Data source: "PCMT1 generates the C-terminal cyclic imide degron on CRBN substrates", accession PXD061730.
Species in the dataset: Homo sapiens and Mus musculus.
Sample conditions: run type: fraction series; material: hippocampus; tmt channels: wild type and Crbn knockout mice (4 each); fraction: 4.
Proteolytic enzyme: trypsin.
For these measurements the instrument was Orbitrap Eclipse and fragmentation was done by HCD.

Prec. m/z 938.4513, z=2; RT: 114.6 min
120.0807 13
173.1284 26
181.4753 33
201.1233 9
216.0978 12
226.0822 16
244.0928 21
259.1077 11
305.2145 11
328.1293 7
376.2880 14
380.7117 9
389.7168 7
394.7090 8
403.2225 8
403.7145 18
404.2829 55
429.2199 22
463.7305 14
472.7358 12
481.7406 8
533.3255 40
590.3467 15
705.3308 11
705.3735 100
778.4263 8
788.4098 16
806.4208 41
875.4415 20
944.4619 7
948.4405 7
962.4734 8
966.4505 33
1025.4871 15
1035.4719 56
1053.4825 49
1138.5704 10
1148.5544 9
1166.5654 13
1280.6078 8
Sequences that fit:
* (+304.21)-VEGDTC(+57.02)SLNEFSIT, 99%
Mods: a TMTpro tag on the N-terminus and carbamidomethylation on C6
Formula: C73[13C]7H127N17[15N]2O30S
Calculated mass: 1874.8892 Da
Precursor error: -0.6 ppm
Share of listed intensity explained: 75%
Bond coverage: 9 of 13
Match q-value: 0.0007
Protein match: Sarcoplasmic/endoplasmic reticulum calcium ATPase 2 (Atp2a2, O55143)
Protein positions: 372-385
Peptide ends: one end was not made by the enzyme
Residues whose order the peaks leave open: E10-T14
Peak assignments:
120.0807 13 immonium F
173.1284 26 internal SL-CO
181.4753 33 none
201.1233 9 internal SL
216.0978 12 internal NE-CO
226.0822 16 internal NE-H2O
244.0928 21 internal NE
259.1077 11 none
305.2145 11 whole tag
328.1293 7 none
376.2880 14 a1
380.7117 9 none
389.7168 7 none
394.7090 8 none
403.2225 8 none
403.7145 18 none
404.2829 55 b1
429.2199 22 none
463.7305 14 none
472.7358 12 none
481.7406 8 none
533.3255 40 b2
590.3467 15 b3
705.3308 11 none
705.3735 100 b4
778.4263 8 a5
788.4098 16 b5-H2O
806.4208 41 b5
875.4415 20 none
944.4619 7 none
948.4405 7 b6-H2O
962.4734 8 none
966.4505 33 b6
1025.4871 15 a7
1035.4719 56 b7-H2O
1053.4825 49 b7
1138.5704 10 a8
1148.5544 9 b8-H2O
1166.5654 13 b8
1280.6078 8 b9